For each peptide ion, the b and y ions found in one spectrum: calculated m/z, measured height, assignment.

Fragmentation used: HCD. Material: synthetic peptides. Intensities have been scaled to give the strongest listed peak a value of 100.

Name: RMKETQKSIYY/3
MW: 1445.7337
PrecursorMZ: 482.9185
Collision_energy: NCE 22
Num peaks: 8
182.081 44 y1
345.145 12 y2
451.747 2 b7^2
495.263 3 b8^2
545.286 2 b4
551.805 21 b9^2
633.337 100 b10^2
902.488 2 b7

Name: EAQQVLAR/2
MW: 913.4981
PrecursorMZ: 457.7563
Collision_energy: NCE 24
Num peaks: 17
175.119 19 y1
201.087 8 b2
229.658 1 y4^2
246.156 61 y2
293.687 2 y5^2
329.146 5 b3
357.716 16 y6^2
359.240 100 y3
393.235 5 y7^2
457.204 5 b4
458.309 77 y4
556.273 3 b5
586.367 78 y5
669.357 1 b6
714.426 26 y6
740.394 1 b7
785.463 2 y7

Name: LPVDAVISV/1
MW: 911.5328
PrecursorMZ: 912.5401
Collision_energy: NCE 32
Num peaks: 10
205.118 3 y2
211.144 14 b2
310.213 10 b3
318.202 3 y3
425.239 28 b4
496.277 77 b5
595.345 100 b6
708.429 13 b7
795.461 2 b8
799.456 1 y8

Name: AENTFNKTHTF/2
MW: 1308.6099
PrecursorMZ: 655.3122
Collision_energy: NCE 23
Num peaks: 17
166.086 5 y1
201.087 12 b2
267.134 28 y2
315.130 7 b3
404.193 9 y3
416.178 11 b4
505.241 9 y4
522.249 42 b9^2
555.272 45 y9^2
572.773 100 b10^2
619.794 8 y10^2
747.378 20 y6
894.447 21 y7
906.432 14 b8
995.495 15 y8
1043.490 27 b9
1109.537 12 y9

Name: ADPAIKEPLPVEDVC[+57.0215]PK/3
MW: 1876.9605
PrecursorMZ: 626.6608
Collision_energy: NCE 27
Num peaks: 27
147.113 1 y1
187.071 8 b2
244.166 6 y2
284.124 3 b3
355.161 5 b4
374.171 1 y6^2
404.196 5 y3
411.721 5 b8^2
468.263 8 b9^2
472.231 100 y8^2
503.265 7 y4
516.790 3 b10^2
528.773 1 y9^2
566.324 1 b11^2
577.300 1 y10^2
596.340 1 b6
618.292 9 y5
705.869 5 y12^2
725.383 8 b7
747.334 36 y6
762.411 5 y13^2
797.929 4 y14^2
822.436 4 b8
935.520 19 b9
943.455 46 y8
1153.592 4 y10
1282.635 1 y11

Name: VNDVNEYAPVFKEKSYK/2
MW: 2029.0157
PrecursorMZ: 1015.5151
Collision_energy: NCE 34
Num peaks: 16
147.113 9 y1
214.119 24 b2
310.176 8 y2
329.146 100 b3
397.208 16 y3
428.214 8 b4
525.303 12 y4
542.257 4 b5
654.346 10 y5
671.299 7 b6
782.441 12 y6
929.509 14 y7
1125.630 30 y9
1196.667 16 y10
1359.731 6 y11
1602.816 3 y13

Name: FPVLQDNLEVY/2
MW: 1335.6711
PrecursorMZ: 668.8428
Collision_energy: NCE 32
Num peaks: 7
182.081 100 y1
281.150 33 y2
344.197 16 b3
585.340 26 b5
814.409 40 b7
927.493 25 b8
1056.536 48 b9

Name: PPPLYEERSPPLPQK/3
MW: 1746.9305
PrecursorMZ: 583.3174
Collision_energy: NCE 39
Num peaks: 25
147.113 27 y1
195.113 20 b2
275.171 13 y2
372.224 100 y3
405.250 10 b4
485.308 2 y4
535.269 45 b9^2
568.313 2 b5
582.361 3 y5
583.796 32 b10^2
632.322 6 b11^2
672.351 12 y11^2
679.414 10 y6
688.864 14 b12^2
697.356 2 b6
728.893 10 y12^2
777.420 30 y13^2
825.946 7 y14^2
922.547 2 y8
1051.589 3 y9
1069.531 7 b9
1180.632 7 y10
1343.695 10 y11
1456.779 2 y12
1553.832 3 y13